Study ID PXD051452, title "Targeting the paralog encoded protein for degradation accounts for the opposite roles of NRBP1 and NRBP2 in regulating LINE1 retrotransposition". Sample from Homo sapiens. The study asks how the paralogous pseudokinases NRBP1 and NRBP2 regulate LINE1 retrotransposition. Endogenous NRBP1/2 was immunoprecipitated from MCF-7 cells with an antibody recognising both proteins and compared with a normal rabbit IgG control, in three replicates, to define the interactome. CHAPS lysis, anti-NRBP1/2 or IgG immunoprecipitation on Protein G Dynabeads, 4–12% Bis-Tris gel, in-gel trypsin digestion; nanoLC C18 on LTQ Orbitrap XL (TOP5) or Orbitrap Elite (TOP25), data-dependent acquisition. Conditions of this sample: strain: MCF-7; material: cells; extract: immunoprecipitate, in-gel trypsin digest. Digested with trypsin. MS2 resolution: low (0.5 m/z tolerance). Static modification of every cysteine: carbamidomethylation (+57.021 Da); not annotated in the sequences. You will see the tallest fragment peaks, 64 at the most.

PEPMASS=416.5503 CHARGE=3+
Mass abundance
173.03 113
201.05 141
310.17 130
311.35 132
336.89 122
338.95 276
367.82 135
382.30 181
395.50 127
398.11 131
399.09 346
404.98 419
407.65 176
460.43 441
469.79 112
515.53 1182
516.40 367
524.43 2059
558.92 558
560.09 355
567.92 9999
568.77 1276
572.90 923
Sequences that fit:
1. ISQSQKEHYK (confidence 98%)
Modifications: none
Calculated mass: 1246.6306 Da
Error: -1.2 ppm
Matched intensity: 74%
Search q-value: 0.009
Organism: Homo sapiens
Observed mass: 1246.629 Da
Order taken from the database: S4-K10
Peak labels: 399.09 (b4-NH3), 460.43 (y7 2+), 515.53 (y8-H2O 2+), 524.43 (y8 2+), 558.92 (y9-H2O 2+), 567.92 (y9 2+)